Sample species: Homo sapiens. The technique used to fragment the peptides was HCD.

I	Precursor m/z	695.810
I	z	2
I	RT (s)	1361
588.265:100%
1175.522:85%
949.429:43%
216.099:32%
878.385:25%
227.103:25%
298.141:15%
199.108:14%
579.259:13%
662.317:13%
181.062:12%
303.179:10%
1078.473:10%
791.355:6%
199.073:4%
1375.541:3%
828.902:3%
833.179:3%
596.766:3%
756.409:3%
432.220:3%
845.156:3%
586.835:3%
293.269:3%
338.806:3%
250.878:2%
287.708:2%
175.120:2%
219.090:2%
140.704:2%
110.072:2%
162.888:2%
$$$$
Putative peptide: SQPEASETEEQR
How sure: 0.99
Other possibilities: none
Modified residues: none | Molecular formula: C54H87N17O26 | Share of listed intensity explained: 89% | Bond coverage: 9 of 11 | Source protein: Centrosomal protein of 72 kDa (CEP72, Q9P209) | Protein positions: 382-393
Identified fragments: {"y1": 175.120, "b2-NH3": 199.073, "int PE-CO": 199.108, "b2": 216.099, "int PE": 227.103, "int PEA": 298.141, "y2": 303.179, "y3": 432.220, "y10-H2O^2+": 579.259, "y10^2+": 588.265, "y5": 662.317, "y6": 791.355, "y7": 878.385, "y8": 949.429, "y9": 1078.473, "y10": 1175.522}